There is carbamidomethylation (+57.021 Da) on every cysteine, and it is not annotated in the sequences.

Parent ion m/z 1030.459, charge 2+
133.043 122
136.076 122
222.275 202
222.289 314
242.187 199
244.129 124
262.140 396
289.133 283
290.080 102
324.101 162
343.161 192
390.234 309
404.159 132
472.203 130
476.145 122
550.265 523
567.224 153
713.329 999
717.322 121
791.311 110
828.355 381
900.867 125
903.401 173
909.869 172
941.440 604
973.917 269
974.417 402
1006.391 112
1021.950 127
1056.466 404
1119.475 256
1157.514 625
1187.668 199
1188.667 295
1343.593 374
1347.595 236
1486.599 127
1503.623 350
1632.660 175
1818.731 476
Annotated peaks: 262.140: y2 +DK | 390.234: y3 +K | 550.265: y4 +C | 713.329: y5 +Y | 828.355: y6 +D | 941.440: y7 +L | 1056.466: y8 +D | 1157.514: y9 +T | 1343.593: y10 +W | 1503.623: y11 +C | 1632.660: y12 +E | 1818.731: y14 +GE | 909.869: y14++ | 973.917: y15++ +K | 242.187: b2 +IK | 717.322: b6 | 903.401: b7 +W | 1119.475: b9 +TD | 1347.595: b11 +LD | 244.129: y2-H2O | 1486.599: y11-NH3 | 900.867: y14-H2O++ | 1021.950: prec-NH3++ | 289.133: internal-CK | 290.080: internal-EC | 324.101: internal-YC | 404.159: internal-CKD | 476.145: internal-GEEC | 567.224: internal-DYCK | 133.043: immonium C(cam) | 136.076: immonium Y | 974.417: y15++ M+1
Top hit: IKGEECWTDLDYCKDK (high)
Molecular formula: C88H134N22O31S2 | Bonds covered: 13 of 15 | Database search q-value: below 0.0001 | Source protein: Dihydroflavonol-4-reductase (KK1_020434, A0A151UA70) | Location: 140-155 | Organism: Cajanus cajan | Neutral mass: 2058.903 Da

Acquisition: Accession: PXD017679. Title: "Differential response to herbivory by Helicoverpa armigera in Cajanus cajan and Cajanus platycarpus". Organism(s): Cajanus cajan. Leaf proteomes of pod borer susceptible Cajanus cajan and resistant wild relative Cajanus platycarpus are compared after Helicoverpa armigera herbivory. The design likely includes control and herbivore-fed leaves at time points such as 96 h. Experimental condition: material: leaf. Proteolysis: trypsin. These spectra were measured on Q Exactive HF.